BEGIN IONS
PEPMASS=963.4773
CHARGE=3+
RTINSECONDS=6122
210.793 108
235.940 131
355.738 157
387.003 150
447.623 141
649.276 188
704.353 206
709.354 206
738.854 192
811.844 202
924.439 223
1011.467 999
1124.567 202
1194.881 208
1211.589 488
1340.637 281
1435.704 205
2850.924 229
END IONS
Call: SLFDQLLSTLDSDIESISTNYEEIR
Estimated confidence: good
Could also be: -
Molecular formula: C125H198N30O48 | Theoretical neutral mass: 2887.3975 Da | Error: +4.4 ppm | Backbone bonds with an ion: 8 of 24 | From protein: ATPase (ANACAC_00347, B0M9X4) | Measured neutral mass: 2887.410 Da | Order not shown by the fragments: S1-L6, L7-D13, T19-N20, Y21-R25
Annotated peaks: 709.354 [y5], 924.439 [y7 +TN], 1011.467 [y8 +S], 1124.567 [y9 +I], 1211.589 [y10 +S], 1340.637 [y11 +E], 704.353 [b6], 1435.704 [b13]

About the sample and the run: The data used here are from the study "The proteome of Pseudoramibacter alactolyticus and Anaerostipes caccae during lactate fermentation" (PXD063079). The study's record names Anaerostipes caccae and Pseudoramibacter alactolyticus. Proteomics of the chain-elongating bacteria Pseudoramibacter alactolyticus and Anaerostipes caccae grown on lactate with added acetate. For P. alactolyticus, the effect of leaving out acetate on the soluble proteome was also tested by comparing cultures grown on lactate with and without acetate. Conditions of this sample: material: cells; time: mid-exponential phase. Enzymatic digestion was performed using trypsin. Mass spectrometer: Q Exactive. Fragmentation method: HCD.